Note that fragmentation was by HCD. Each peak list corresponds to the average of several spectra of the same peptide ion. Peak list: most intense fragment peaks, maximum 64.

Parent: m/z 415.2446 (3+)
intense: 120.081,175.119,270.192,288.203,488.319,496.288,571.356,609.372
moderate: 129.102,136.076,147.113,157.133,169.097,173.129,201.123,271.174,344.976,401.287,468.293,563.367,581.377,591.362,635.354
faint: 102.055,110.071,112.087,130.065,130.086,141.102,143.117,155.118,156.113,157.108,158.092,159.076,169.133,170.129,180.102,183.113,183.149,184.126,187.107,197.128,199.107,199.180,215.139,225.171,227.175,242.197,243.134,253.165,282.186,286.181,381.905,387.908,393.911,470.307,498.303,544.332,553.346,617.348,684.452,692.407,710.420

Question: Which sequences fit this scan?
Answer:
* RLPELM[Oxidation]SLLR (near certain, 99%)

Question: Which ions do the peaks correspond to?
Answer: immonium E 102.06; immonium R-17 112.09; y1-18 157.11; y1-17 158.09; SL-28 internal 173.13; y1 175.12; SL-18 internal 183.11; b3^2 184.13; LL-28 internal 199.18; SL internal 201.12; EL-28 internal 215.14; LL internal 227.18; a2 242.20; EL internal 243.13; b2-17 253.17; b2 270.19; y2-17 271.17; y2 288.20; prec-64^3 393.91; y3 401.29; a4 468.29; y4-18 470.31; y4 488.32; b4 496.29; y5-64 571.36; a5 581.38; b5-18 591.36; b5 609.37; y5-18 617.35; y5 635.35; b6-64 692.41